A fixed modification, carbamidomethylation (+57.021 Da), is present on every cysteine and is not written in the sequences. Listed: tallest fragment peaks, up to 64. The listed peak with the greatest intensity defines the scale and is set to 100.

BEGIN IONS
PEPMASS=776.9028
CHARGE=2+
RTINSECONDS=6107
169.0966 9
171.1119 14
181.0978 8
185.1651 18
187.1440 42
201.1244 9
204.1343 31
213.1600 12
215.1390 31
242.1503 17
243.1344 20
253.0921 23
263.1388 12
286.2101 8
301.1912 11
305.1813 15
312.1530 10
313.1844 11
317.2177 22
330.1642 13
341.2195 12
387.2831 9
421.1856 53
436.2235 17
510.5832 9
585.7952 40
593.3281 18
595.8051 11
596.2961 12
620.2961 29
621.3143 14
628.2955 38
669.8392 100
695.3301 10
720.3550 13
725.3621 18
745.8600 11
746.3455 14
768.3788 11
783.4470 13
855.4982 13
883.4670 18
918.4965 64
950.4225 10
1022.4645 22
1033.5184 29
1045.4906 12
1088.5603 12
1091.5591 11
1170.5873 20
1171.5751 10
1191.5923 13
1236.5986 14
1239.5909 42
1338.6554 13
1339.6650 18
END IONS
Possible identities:
1) ITPAHDPLDFEIGK (confident)
Monoisotopic mass: 1551.7933 Da
Error: -1.5 ppm
Share of listed intensity explained: 54%
Cleavages seen: 9 of 13
Residues whose order the peaks leave open: P7-D9, F10-E11, G13-K14
Assigned peaks:
169.0966,internal-PA
171.1119,internal-IG
187.1440,a2
204.1343,y2
215.1390,b2
243.1344,internal-EI
253.0921,internal-HD
317.2177,y3
421.1856,internal-PAHD
585.7952,y10 2+
593.3281,y5
621.3143,y11 2+
669.8392,y12 2+
720.3550,y13 2+
768.3788,precursor-NH3 2+
918.4965,y8
1033.5184,y9
1170.5873,y10
1236.5986,b11
1338.6554,y12
1339.6650,y12 iso1

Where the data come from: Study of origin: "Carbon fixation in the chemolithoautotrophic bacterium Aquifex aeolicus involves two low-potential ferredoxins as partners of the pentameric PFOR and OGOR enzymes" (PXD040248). The sample was sourced from Aquifex aeolicus. Proteins were digested with trypsin. The instrument was Q Exactive, and the fragmentation method was HCD.